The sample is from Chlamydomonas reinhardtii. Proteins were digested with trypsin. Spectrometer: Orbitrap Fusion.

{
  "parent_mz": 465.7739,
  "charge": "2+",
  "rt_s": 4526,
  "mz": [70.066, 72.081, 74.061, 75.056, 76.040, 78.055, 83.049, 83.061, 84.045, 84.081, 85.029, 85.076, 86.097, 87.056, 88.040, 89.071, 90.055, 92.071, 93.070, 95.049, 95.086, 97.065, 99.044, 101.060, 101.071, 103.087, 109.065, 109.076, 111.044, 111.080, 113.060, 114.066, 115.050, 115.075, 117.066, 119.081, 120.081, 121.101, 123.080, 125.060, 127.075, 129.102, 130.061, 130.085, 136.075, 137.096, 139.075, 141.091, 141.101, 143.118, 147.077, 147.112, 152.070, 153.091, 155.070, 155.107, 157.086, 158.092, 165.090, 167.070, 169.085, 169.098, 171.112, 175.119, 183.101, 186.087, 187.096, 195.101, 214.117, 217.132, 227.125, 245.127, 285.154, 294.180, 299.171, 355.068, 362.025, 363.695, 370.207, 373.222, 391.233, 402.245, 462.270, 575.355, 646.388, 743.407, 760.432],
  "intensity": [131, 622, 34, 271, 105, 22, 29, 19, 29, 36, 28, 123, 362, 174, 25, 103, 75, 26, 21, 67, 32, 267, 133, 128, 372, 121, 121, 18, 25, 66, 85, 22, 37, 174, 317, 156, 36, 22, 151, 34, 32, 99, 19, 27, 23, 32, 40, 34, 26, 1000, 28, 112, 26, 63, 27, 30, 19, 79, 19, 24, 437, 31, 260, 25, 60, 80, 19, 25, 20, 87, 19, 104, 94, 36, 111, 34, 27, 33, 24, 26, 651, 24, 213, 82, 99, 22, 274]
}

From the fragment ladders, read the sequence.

The precursor is at m/z 465.7739, its charge is 2+, and its neutral mass is 929.533 Da.

Series: y; read from: C-terminus; start: water plus a proton (19.018):
y1 147.112: +128.094 = K
y2 294.180: +147.068 = F
y3 391.233: +97.053 = P
y4 462.270: +71.037 = A
y5 575.355: +113.085 = L/I
y6 646.388: +71.033 = A
y7 760.432: +114.044 = N
MH+ minus the last y ion: 170.11 = maybe A + V, or G + L/I; order not shown

b ladder, read from the N-terminal end, beginning with a proton (1.007):
b2 171.112: +170.105 = maybe A + V, or G + L/I; order not shown
b3 285.154: +114.042 = N

Result: (170.105 Da)NALAPFK, incomplete where a mass is shown. L is written for L/I.

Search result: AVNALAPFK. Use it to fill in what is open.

Gap 170.105 -> AV (170.106)
Calculated mass 929.533 Da; observed 929.533 Da.

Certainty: 99%
Annotated peaks: y(1) at 147.112, y(2) at 294.180, y(3) at 391.233, y(4) at 462.270, y(5) at 575.355, y(6) at 646.388, y(7) at 760.432, b(2) at 171.112, b(3) at 285.154, y(1)-H2O at 129.102, y(1)-NH3 at 130.085, y(3)-H2O at 373.222, y(7)-NH3 at 743.407, a(2) at 143.118, int AP-CO at 141.101, int NA-CO at 158.092, int AP at 169.098, int NA at 186.087, int VN at 214.117, int PF-CO at 217.132, int PF at 245.127, int NAL at 299.171, int NALA at 370.207, Imm-P at 70.066, Imm-V at 72.081, Imm-K-NH3 at 84.081, Imm-L/I at 86.097, Imm-N at 87.056, Imm-F at 120.081